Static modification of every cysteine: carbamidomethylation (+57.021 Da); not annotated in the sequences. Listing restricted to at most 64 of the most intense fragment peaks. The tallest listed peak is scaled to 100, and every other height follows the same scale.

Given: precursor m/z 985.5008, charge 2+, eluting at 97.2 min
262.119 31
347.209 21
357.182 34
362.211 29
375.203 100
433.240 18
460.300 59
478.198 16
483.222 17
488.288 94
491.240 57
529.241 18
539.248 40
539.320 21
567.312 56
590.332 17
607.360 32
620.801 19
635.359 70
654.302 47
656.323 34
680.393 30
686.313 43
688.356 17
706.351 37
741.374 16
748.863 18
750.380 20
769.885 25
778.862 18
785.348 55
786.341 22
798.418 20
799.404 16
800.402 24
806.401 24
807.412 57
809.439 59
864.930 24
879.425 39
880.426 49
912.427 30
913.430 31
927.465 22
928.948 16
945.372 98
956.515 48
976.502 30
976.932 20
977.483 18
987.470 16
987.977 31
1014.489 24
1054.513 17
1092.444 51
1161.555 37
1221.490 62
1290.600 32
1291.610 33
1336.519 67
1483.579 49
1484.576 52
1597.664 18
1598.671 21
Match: LQDPLLEFSQLFNYDK (0.99)
Modified residues: none | Bonds covered: 11 of 15 | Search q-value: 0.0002 | Order not fixed by the main ion series: P4-L5, N13-K16
Identified fragments: 375.20: LFN internal, 809.44: b7, 807.41: y13++, 567.31: b5, 956.52: b8, 686.31: y5, 539.25: y4, 1161.56: y9, 357.18: b3, 1291.61: y10 isotope, 1290.60: y10, 680.39: b6, 976.50: parent-H2O++, 864.93: y14++, 1014.49: y8, 927.47: y7, 539.32: a5, 750.38: y12-NH3++, 798.42: y13-H2O++, 928.95: y15++, 799.40: y6

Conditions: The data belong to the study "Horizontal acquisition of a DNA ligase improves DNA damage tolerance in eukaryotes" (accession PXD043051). The sample was taken from Adineta vaga. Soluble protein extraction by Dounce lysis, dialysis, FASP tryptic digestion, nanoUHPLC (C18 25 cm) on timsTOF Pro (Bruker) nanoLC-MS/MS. The protein sample was treated with trypsin for digestion. Tandem mass spectra were obtained on timsTOF Pro.